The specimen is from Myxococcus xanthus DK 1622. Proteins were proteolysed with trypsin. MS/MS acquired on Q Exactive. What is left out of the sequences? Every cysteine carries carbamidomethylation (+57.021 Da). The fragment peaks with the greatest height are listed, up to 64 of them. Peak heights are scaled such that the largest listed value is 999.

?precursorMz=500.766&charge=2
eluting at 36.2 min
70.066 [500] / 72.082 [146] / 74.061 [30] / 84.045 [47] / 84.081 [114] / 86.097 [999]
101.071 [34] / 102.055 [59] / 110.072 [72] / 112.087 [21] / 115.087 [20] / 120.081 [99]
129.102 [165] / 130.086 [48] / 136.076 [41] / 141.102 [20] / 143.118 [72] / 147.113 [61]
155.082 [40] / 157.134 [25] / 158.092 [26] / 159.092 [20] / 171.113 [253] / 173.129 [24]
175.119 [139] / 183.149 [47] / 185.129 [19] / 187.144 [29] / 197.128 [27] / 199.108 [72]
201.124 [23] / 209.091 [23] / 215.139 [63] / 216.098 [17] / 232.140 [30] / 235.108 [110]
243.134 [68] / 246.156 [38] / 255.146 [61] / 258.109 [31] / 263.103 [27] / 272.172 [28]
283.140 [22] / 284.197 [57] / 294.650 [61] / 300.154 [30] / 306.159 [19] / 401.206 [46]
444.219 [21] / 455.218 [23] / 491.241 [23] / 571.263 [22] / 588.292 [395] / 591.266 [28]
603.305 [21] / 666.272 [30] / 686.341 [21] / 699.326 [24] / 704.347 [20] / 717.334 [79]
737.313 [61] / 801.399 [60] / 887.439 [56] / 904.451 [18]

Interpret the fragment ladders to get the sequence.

A precursor at m/z 500.766 with charge 2+ means a neutral mass of 999.517 Da.

In the y series, reading runs from the C-terminus and begins at water plus a proton (19.018):
y1 175.119: +156.101 = R
y2 306.159: +131.040 = M
y4 491.241: +185.082 = possibly A + N, or G + Q (order not shown)
y5 588.292: +97.051 = P
y6 717.334: +129.042 = E
y8 887.439: +170.105 = possibly A + V, or G + L/I (order not shown)
Remaining mass between the last y ion and MH+: 113.09 = L/I

b series, reading in from the N-terminus, initial value a proton (1.007):
b2 171.113: +170.106 = possibly A + V, or G + L/I (order not shown)
b3 284.197: +113.084 = L/I

Across the two ladders, b 171.113 to the complement of y 887.439: 57.02 = G

That gives LGLEP[185.082]MR; these steps do not settle the rest. Leu and Ile weigh the same, so both are written L.

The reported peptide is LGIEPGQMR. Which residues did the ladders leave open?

The gap of 185.082 is GQ, calculated 185.080.
Its calculated mass is 999.517 Da, and the precursor gives 999.517.

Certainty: 0.99
Marked peaks:
86.097: L/I immonium
70.066: P immonium
588.292: y5
171.113: b2
175.119: y1
717.334: y6
143.118: a2
243.134: IE internal
215.139: IE-28 internal
294.650: y5^2
102.055: E immonium
284.197: b3
887.439: y8
84.045: E-18 immonium
155.082: PG internal
101.071: Q immonium
300.154: GIE internal
158.092: y1-17
699.326: y6-18
491.241: y4
571.263: y5-17
283.140: PGQ internal
444.219: y8^2
112.087: R-17 immonium
306.159: y2